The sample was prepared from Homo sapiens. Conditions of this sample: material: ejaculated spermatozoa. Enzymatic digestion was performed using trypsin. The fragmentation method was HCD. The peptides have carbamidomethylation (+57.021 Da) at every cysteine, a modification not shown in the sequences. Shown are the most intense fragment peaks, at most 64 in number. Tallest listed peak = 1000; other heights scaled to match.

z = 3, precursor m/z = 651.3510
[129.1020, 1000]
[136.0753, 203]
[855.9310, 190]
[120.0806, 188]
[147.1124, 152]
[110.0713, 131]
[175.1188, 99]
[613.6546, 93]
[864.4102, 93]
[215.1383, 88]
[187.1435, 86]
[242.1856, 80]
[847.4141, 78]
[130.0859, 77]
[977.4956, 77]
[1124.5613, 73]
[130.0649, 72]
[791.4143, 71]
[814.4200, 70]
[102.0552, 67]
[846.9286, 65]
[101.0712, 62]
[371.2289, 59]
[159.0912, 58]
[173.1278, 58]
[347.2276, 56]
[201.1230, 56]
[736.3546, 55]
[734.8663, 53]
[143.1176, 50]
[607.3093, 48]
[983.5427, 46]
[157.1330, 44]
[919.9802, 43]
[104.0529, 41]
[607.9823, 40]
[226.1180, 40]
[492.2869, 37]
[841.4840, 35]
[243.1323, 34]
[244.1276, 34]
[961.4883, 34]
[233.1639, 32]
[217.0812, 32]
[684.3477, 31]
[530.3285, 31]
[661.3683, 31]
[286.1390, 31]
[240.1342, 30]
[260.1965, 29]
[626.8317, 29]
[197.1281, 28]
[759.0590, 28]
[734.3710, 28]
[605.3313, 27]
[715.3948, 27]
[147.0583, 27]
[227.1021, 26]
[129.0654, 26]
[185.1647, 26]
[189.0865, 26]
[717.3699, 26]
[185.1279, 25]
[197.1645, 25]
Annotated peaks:
- y_1 +K, 147.11
- y_2 +L, 260.20
- y_3 +S, 347.23
- y_5 +ME, 607.31
- y_6 +E, 736.35
- y_7 +Q, 864.41
- y_8 +I, 977.50
- y_9 +F, 1124.56
- y_10(2+) +K, 626.83
- y_11(2+) +D, 684.35
- y_12(2+) +T, 734.87
- y_13(2+) +L, 791.41
- y_14(2+) +E, 855.93
- y_15(2+) +K, 919.98
- y_15(3+), 613.65
- b_2 +IK, 242.19
- b_3 +E, 371.23
- b_14(2+), 846.93
- y_1-H2O, 129.10
- y_1-NH3, 130.09
- y_14-NH3(2+), 847.41
- immonium Q, 101.07
- immonium E, 102.06
- immonium M, 104.05
- immonium F, 120.08
ID: IKELTDKFIQEMESLK (confidence 0.99)
Mods: none; Molecular formula: C87H146N20O28S; Monoisotopic mass: 1951.0336 Da; Error: -1.3 ppm; Bonds covered: 14 of 15; Source protein: Cilia- and flagella-associated protein 57 (CFAP57, Q96MR6); Position in protein: 730-745